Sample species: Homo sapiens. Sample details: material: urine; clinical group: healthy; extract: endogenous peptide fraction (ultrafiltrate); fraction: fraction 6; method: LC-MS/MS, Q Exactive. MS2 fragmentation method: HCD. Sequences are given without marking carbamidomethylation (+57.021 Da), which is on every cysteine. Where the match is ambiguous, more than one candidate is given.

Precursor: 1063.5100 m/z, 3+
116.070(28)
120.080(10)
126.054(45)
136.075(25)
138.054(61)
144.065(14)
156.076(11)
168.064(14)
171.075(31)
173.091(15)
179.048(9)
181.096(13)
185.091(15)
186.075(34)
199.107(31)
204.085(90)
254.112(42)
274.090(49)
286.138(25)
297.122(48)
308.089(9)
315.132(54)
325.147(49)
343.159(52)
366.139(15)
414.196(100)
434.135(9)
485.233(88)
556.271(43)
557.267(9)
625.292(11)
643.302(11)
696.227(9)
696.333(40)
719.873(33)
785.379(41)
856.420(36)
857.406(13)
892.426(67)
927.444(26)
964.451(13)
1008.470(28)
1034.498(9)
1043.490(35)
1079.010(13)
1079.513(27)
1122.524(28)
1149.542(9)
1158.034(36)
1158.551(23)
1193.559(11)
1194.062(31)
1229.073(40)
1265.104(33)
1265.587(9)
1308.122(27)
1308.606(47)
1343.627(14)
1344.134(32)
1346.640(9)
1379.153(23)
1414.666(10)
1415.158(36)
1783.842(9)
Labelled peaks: y24^2+ = 1043.490; y26^2+ +AS = 1122.524; y27^2+ +A = 1158.034; y28^2+ +A = 1193.559; y29^2+ +A = 1229.073; y31^2+ +AS = 1308.122; y32^2+ +A = 1343.627; y33^2+ +A = 1379.153; y34^2+ +A = 1414.666; y24-H2O^2+ = 1034.498; y27-NH3^2+ = 1149.542; b12-H2O = 927.444; y28^2+ isotope = 1194.062; y32^2+ isotope = 1344.134
ID: MAASAAAASAAAASAASGSPGPGEGSAGGEKRSTAPSA - 60%; or other - 40%
Observed mass: 3187.508 Da